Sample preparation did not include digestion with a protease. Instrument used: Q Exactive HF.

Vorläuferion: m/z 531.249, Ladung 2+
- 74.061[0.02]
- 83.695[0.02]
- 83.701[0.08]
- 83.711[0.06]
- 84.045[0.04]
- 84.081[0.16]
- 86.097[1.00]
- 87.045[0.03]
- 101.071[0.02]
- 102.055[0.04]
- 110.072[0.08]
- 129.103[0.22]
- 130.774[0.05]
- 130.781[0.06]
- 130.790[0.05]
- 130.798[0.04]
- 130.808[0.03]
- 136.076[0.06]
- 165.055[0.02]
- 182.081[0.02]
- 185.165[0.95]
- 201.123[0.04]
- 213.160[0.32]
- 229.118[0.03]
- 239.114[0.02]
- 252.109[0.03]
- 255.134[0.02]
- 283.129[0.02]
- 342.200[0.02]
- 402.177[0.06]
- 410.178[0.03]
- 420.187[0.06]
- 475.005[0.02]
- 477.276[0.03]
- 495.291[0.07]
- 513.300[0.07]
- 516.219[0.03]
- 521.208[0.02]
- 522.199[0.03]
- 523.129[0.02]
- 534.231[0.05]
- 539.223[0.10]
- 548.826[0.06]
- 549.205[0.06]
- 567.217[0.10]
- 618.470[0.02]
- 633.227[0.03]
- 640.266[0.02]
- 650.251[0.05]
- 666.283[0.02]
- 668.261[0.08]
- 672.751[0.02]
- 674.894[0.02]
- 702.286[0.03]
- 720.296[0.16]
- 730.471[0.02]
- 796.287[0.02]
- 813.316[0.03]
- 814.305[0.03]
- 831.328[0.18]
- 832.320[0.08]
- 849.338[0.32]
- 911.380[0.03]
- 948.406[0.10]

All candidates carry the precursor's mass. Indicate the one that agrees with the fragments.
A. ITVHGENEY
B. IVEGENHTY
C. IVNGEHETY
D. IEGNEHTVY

Option B.

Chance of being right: 99%
Matched peaks:
74.061 T immonium
84.045 E-H2O immonium
86.097 L/I immonium
102.055 E immonium
110.072 H immonium
136.076 Y immonium
182.081 y1
185.165 a2
201.123 int VE-CO
213.160 b2
229.118 int VE
239.114 int HT
252.109 int NH
283.129 y2
342.200 b3
402.177 y3-H2O
420.187 y3
516.219 y4-H2O
534.231 y4
702.286 y6-H2O
720.296 y6
831.328 y7-H2O
849.338 y7
948.406 y8